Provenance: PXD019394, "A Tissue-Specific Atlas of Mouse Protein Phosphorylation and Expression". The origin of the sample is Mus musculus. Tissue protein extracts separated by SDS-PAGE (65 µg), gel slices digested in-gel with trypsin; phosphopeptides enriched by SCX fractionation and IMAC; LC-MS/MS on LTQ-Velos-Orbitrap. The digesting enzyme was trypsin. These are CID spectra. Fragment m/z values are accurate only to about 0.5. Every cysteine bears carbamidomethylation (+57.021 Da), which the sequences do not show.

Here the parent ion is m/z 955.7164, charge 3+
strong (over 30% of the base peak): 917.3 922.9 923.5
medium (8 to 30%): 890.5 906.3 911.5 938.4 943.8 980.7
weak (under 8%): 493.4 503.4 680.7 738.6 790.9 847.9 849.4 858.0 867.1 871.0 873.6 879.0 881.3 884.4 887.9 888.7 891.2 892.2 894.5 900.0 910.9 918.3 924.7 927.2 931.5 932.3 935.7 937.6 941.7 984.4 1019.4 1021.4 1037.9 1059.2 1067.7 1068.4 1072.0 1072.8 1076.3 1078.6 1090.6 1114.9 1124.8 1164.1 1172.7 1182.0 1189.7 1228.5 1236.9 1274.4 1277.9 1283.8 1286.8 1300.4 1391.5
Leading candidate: APLSFTNPLHS[+79.9663]DDS[+79.9663]DSDGGSSDGAVTR (confidence 50%); else APLSFTNPLHS[+79.9663]DDSDS[+79.9663]DGGSSDGAVTR (confidence 25%); else APLSFTNPLHSDDS[+79.9663]DS[+79.9663]DGGSSDGAVTR (confidence 5%)
From protein: Tyrosine-protein phosphatase non-receptor type 12 (Ptpn12, P35831)
Annotation, taking the likeliest candidate:
503.4	y5
849.4	y9
906.3	y10
931.5	b17-H3PO4^2
980.7	b17^2
1021.4	y11
1078.6	b10
1182.0	b22^2
1228.5	b11-NH3